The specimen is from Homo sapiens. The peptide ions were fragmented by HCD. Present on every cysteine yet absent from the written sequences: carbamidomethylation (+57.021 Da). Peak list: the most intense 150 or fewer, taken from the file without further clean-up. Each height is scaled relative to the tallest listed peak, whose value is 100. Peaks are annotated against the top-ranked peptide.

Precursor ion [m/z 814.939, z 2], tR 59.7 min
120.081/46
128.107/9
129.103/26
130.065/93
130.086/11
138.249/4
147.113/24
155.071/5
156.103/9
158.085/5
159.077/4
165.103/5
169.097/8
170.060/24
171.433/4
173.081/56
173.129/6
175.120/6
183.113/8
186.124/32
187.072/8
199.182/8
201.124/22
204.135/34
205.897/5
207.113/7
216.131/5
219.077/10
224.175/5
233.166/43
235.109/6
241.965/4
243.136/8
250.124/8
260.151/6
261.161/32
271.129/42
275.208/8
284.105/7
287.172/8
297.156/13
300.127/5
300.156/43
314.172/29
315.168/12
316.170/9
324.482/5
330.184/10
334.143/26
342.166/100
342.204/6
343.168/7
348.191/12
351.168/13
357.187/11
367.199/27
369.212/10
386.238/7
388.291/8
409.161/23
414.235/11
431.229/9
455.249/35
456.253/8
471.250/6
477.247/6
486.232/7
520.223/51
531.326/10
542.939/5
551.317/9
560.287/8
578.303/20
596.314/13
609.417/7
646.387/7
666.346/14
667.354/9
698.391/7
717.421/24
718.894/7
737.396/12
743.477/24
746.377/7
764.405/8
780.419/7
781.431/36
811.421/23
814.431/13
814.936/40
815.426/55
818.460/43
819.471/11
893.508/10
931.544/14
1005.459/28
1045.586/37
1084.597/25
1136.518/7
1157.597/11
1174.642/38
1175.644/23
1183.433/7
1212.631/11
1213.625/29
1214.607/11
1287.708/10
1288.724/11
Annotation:
| m/z | ion |
|---|---|
| 128.107 | a1+ |
| 129.103 | y1-H2O+ |
| 130.086 | y1-NH3+ |
| 147.113 | y1+ |
| 156.103 | b1+ |
| 243.136 | a2+ |
| 271.129 | b2+ |
| 275.208 | y2+ |
| 300.156 | int. DAL |
| 314.172 | a3+ |
| 342.166 | b3+ |
| 343.168 | b3+ 13C |
| 388.291 | y3+ |
| 455.249 | b4+ |
| 456.253 | b4+ 13C |
| 646.387 | y5+ |
| 717.421 | y6+ |
| 737.396 | y13++ |
| 811.421 | b7+ |
| 814.936 | precursor++ |
| 818.460 | y7+ |
| 819.471 | y7+ 13C |
| 931.544 | y8+ |
| 1045.586 | y9+ |
| 1157.597 | y10-NH3+ |
| 1174.642 | y10+ |
| 1175.644 | y10+ 13C |
| 1287.708 | y11+ |
ID: [Acetyl]-LDALENLTAEELKK
Match confidence: almost certain, 99%
Mods: acetylation on the N-terminus
Formula: C71H121N17O26
Cleavages seen: 12 of 13
Source protein: Apoptosis-associated speck-like protein containing a CARD (PYCARD, Q9ULZ3)
Protein's organism: Homo sapiens